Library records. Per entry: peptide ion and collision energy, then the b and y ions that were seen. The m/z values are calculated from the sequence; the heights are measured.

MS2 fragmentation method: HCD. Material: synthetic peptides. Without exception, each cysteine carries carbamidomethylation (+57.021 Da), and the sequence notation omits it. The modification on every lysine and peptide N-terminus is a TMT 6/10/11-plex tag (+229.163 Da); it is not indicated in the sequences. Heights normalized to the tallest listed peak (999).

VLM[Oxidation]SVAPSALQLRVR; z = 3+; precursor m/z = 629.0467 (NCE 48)
175.119	666	y1
272.190	16	y4++
274.187	174	y2
329.239	999	b1
336.219	32	y5++
392.761	48	y6++
428.280	79	y7++
430.288	63	y3
442.323	824	b2
471.796	16	y8++
520.322	301	y9++
543.373	63	y4
555.841	95	y10++
589.358	190	b3
605.375	79	y11++
648.891	32	y12++
671.431	48	y5
676.390	159	b4
775.459	32	b5
784.515	48	y6
846.496	16	b6
855.552	32	y7
942.584	32	y8
1039.637	127	y9
1110.674	48	y10

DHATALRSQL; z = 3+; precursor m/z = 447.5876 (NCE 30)
132.102	150	y1
241.632	999	b2++
277.150	500	b3++
327.674	400	b4++
345.197	300	b1
363.193	100	b5++
482.256	999	b2
497.785	100	b7++
503.294	150	y4
553.293	150	b3
605.331	250	b9++
616.378	400	y5
687.415	699	y6
788.462	749	y7
859.500	100	y8

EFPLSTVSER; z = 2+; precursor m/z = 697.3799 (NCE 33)
175.119	749	y1
304.162	60	y2
359.213	999	b1
391.194	60	y3
444.743	20	y8++
490.262	50	y4
506.281	709	b2
518.277	20	y9++
591.310	40	y5
603.334	50	b3
678.342	110	y6
716.418	200	b4
791.426	50	y7
803.450	130	b5
888.479	639	y8
904.498	180	b6
1003.566	140	b7
1035.547	410	y9
1090.598	60	b8
1219.641	140	b9

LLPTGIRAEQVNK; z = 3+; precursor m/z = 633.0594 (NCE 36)
343.254	599	b1
376.276	190	y1
456.338	569	b2
490.319	290	y2
490.826	140	b7++
526.345	20	b8++
537.317	20	y7++
589.387	190	y3
590.866	210	b9++
622.370	50	y9++
654.439	70	b4
654.896	70	b10++
672.893	50	y10++
704.430	40	b11++
711.460	210	b5
717.446	230	y4
721.420	999	y11++
761.451	80	b12++
777.962	559	y12++
824.544	100	b6
846.488	90	y5
917.525	170	y6
1180.725	20	b9
1441.832	20	y11